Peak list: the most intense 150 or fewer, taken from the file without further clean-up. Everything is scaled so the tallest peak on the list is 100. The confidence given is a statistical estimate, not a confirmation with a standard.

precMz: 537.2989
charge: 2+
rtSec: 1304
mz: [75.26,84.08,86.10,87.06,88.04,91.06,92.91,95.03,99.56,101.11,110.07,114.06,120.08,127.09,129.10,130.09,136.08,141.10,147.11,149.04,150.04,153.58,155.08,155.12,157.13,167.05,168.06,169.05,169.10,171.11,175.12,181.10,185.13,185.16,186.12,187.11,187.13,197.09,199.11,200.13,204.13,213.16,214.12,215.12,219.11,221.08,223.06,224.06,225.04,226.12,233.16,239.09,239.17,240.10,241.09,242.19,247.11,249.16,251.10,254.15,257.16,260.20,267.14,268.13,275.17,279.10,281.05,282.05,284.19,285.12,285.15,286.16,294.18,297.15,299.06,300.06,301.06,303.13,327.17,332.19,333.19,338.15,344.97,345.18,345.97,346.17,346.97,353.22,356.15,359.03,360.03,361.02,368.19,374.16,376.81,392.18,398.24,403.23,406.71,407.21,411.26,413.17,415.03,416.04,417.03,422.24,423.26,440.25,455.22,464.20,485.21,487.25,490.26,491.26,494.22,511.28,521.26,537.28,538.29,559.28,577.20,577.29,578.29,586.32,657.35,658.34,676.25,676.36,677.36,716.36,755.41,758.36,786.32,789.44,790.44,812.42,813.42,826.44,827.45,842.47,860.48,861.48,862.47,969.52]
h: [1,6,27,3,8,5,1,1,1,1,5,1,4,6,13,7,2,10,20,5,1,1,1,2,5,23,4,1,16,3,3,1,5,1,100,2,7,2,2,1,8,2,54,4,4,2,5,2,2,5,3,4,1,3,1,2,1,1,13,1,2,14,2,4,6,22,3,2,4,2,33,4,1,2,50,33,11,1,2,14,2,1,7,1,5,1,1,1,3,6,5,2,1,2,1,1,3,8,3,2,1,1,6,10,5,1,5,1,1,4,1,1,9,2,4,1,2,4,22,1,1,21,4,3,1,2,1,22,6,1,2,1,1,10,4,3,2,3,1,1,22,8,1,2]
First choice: NVAIVSSAGAGK
Match probability: 0.99
Mods: none; Elemental formula: C45H80N14O16; Matched intensity: 51%; Backbone bonds with an ion: 10 of 11; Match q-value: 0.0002; Protein match: Elongation factor G (fusA, A0A0K2GC98); Protein positions: 11-22; Taxon: Nitrospira moscoviensis; Order not fixed by the main ion series: N1-V2
Peak assignments:
mz,ion
84.08,imm K-NH3
86.10,imm L/I
87.06,a(1)
101.11,imm K
129.10,y(1)-H2O
130.09,y(1)-NH3
147.11,y(1)
157.13,internal AI-CO
171.11,internal VA
185.13,internal AI
185.16,internal IV-CO
186.12,a(2)
187.11,y(2)-NH3
187.13,a(2) M+1
197.09,b(2)-NH3
204.13,y(2)
213.16,internal IV
214.12,b(2)
215.12,b(2) M+1
257.16,a(3)
267.14,b(3)-H2O
268.13,b(3)-NH3
275.17,y(3)
284.19,internal VAI
285.15,b(3)
286.16,b(3) M+1
303.13,internal SSAG
332.19,y(4)
333.19,y(4) M+1
398.24,b(4)
403.23,y(5)
490.26,y(6)
491.26,y(6) M+1
559.28,y(7)-H2O
577.29,y(7)
578.29,y(7) M+1
658.34,y(8)-H2O
676.36,y(8)
677.36,y(8) M+1
789.44,y(9)
842.47,y(10)-H2O
860.48,y(10)
861.48,y(10) M+1

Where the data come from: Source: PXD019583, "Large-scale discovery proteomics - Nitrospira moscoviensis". Biological source: Nitrospira moscoviensis. The sample: run type: fraction series; strain: M-1; genome: NZ_CP011801.1; material: cells; medium: NOB mineral salts medium with nitrite; setting: membrane bioreactor, steady state; extract: soluble protein fraction, high pH reversed-phase fractionated; fraction: high pH fraction 3. The digesting enzyme was trypsin. Source instrument: Q Exactive.